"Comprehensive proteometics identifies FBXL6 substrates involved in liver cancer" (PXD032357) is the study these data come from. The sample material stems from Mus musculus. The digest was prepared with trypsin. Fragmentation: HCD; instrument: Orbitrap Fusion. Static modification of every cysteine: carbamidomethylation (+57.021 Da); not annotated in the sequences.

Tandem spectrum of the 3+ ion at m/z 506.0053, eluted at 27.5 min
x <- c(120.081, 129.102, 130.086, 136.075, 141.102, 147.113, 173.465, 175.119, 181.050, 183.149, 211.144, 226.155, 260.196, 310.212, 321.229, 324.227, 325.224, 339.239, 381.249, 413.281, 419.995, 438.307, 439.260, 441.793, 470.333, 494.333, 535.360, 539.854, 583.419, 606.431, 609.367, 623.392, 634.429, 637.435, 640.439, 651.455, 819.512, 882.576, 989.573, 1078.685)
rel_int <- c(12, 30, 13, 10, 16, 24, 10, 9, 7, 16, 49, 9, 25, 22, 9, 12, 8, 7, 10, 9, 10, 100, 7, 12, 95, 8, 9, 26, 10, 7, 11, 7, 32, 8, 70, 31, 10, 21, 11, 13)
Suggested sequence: KPLVPVK[GG]GIPLIK, high
Calculated mass: 1514.9912 Da; Precursor error: +1.9 ppm
Ion assignments:
147.113	y1
260.196	y2
470.333	y4
583.419	y5
640.439	y6
882.576	y7
441.793	y7++
539.854	y9++
226.155	b2
339.239	b3
438.307	b4
535.360	b5
634.429	b6
129.102	y1-H2O
130.086	y1-NH3
321.229	b3-H2O
211.144	b4-NH3++
606.431	a6
310.212	internal PLV
324.227	internal IPL
381.249	internal GIPL